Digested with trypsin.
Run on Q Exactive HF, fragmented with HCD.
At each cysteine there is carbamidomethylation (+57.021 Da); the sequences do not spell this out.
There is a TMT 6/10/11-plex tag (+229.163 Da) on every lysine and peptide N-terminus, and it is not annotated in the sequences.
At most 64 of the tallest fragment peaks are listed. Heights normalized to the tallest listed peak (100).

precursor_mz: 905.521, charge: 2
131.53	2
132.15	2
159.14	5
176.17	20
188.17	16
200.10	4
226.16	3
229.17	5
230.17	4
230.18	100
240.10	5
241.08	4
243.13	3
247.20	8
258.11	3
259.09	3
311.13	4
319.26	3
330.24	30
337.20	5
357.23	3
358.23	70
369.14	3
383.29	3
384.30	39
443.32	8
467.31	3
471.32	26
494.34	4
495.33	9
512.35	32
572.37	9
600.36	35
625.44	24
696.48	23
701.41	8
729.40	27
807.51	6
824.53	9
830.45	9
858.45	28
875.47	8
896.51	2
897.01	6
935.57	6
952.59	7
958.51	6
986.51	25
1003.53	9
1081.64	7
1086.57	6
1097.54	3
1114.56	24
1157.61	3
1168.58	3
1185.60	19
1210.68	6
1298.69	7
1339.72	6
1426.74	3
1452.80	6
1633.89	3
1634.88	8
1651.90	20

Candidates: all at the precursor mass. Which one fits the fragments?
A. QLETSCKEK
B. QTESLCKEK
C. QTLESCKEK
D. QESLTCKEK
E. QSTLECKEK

Best fit: A
The number of matched b and y ions is 7 for A, 2 for B, 4 for C, 2 for D and 2 for E.

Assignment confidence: 90%
Assignments:
358.23 → b1
600.36 → b3
330.24 → a1
471.32 → b2
572.37 → a3
443.32 → a2
701.41 → b4
1452.80 → y8
897.01 → parent-NH3++
1210.68 → y6
1339.72 → y7
230.17 → tag ion
896.51 → parent-H2O++